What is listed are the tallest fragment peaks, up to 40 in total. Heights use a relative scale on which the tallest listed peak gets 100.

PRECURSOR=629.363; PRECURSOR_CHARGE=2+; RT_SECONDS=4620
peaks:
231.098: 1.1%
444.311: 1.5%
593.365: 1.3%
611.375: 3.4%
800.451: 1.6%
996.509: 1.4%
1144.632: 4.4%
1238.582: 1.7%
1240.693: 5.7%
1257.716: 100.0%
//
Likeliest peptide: RELETVRELL (about even, 60%)
Assignments: 996.509 (b8-NH3) | 1257.716 (precursor)

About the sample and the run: The sample derives from Homo sapiens. Experimental condition: material: primary tumor tissue (colon); clinical group: colorectal adenocarcinoma; extract: HLA class I peptides (W6/32 immunoprecipitation). Sample preparation did not include digestion with a protease. Measurements were performed with Orbitrap Ascend as the instrument.